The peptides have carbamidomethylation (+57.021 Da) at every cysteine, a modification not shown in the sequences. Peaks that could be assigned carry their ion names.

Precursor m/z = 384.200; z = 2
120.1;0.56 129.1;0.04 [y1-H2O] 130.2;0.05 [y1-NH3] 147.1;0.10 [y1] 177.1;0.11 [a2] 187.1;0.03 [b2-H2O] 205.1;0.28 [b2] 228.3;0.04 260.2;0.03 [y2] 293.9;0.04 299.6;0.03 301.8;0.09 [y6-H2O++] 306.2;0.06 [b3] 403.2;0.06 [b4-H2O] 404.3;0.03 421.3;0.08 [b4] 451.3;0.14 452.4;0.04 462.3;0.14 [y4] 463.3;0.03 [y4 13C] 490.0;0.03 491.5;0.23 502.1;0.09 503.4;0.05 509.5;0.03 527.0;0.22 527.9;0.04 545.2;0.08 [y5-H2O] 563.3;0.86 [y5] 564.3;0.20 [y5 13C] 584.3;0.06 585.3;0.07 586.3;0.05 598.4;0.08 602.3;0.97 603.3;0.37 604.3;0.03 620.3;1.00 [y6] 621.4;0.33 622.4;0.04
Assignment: FGTDSLK (confident)
Mods: none | Theoretical neutral mass: 766.3861 Da | Intensity explained: 48% | Cleavages seen: 6 of 6 | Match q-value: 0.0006 | Observed mass: 766.385 Da | Residues whose order the peaks leave open: none

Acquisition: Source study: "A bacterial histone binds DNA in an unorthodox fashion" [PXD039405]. Recorded for this sample: organism: Bdellovibrio bacteriovorus; material: cells; extract: sucrose gradient top fraction (soluble cytosolic proteins); method: LTQ Orbitrap Velos, CID, 120 min stepped gradient. Protease: trypsin. Fragment ions were generated by CID. Fragments were measured at unit resolution, so match them within 0.5 m/z.